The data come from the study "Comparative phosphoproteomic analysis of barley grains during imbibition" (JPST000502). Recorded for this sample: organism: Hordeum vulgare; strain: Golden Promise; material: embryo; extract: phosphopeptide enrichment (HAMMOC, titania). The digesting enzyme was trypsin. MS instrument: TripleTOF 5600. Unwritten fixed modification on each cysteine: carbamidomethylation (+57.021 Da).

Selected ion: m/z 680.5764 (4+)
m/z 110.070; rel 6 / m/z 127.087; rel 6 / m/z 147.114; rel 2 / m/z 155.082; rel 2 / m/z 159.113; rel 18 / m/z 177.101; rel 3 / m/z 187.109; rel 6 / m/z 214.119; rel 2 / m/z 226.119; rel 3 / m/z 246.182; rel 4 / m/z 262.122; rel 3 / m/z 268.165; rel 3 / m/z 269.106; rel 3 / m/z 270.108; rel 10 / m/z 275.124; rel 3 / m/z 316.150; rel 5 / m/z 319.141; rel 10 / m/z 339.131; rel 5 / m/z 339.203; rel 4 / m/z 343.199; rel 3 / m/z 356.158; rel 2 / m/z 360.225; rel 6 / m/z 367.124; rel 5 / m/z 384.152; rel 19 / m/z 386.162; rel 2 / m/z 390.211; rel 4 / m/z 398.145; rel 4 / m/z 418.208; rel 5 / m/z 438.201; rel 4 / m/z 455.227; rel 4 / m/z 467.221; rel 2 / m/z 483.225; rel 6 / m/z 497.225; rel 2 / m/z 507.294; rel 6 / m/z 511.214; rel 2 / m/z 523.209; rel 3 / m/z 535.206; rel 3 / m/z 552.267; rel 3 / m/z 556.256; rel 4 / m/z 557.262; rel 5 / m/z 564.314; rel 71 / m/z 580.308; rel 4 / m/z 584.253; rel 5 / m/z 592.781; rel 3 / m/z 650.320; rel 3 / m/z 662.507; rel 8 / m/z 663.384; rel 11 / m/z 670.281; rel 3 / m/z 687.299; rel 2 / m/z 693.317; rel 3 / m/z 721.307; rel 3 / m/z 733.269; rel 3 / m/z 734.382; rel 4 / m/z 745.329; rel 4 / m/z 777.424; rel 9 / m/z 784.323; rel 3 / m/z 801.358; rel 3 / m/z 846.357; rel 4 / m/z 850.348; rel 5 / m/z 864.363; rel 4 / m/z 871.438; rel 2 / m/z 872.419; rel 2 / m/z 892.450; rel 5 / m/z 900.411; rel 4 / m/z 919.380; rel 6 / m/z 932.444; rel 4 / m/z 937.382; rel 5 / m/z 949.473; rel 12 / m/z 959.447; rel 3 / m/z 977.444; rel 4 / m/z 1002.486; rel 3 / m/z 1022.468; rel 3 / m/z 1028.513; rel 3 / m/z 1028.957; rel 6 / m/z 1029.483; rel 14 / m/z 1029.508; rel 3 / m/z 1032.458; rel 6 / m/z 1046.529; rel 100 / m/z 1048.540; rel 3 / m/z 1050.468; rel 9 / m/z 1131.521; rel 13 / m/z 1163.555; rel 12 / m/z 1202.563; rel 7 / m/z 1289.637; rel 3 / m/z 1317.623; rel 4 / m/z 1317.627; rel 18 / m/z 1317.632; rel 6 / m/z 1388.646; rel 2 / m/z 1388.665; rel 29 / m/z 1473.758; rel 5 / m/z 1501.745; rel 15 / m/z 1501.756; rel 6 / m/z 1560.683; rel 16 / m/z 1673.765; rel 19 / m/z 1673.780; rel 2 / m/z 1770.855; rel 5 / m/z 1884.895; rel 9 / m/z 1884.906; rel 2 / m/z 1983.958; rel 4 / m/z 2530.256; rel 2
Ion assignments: none made
ID: no reliable match